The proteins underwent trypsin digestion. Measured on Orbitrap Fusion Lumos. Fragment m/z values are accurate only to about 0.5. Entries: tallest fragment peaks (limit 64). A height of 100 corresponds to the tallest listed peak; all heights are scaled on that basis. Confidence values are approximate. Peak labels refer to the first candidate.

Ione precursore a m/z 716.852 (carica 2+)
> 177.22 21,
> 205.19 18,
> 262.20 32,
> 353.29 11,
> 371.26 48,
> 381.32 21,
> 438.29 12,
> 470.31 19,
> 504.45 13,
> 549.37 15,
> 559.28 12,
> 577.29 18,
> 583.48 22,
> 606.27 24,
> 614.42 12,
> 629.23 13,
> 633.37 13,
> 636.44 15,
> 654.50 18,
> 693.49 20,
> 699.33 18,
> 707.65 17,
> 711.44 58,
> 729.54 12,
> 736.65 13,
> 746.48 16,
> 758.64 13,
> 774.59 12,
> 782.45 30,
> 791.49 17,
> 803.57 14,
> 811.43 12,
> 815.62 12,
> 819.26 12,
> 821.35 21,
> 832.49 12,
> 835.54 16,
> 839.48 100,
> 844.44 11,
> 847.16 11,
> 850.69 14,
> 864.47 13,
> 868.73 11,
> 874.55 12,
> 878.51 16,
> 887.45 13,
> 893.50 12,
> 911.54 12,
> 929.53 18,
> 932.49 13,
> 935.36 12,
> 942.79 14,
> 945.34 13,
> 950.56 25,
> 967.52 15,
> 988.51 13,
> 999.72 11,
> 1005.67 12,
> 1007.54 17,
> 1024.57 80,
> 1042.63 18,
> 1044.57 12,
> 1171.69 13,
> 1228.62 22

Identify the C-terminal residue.
Q, glutamine.

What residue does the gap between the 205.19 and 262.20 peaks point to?
Difference 57.01, in line with glycine (G) (residue mass 57.02).

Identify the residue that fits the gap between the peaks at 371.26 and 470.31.
The peaks are 99.05 apart, matching valine (V) with residue mass 99.07.

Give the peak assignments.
[(371.26, "y3"), (470.31, "y4"), (583.48, "y5"), (654.50, "y6"), (711.44, "y7"), (782.45, "y8"), (839.48, "y9"), (967.52, "y10"), (1024.57, "y11"), (1171.69, "y12"), (1228.62, "y13"), (205.19, "b2"), (262.20, "b3"), (636.44, "y6-H2O"), (693.49, "y7-H2O"), (950.56, "y10-NH3"), (1007.54, "y11-NH3"), (577.29, "b6-NH3"), (633.37, "b7-H2O"), (832.49, "b10-H2O"), (1044.57, "b12-H2O"), (177.22, "a2"), (381.32, "a4"), (438.29, "a5")]

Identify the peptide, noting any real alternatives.
GFGFGQGAGALVHSQ, high, 99%

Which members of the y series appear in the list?
y3, y4, y5, y6, y7, y8, y9, y10, y11, y12 and y13.

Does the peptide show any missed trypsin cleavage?
None were missed.

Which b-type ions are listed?
b2 and b3.

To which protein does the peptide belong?
Cysteine and glycine-rich protein 1 (CSRP1, A0A6J0STL3), residues 179 to 193.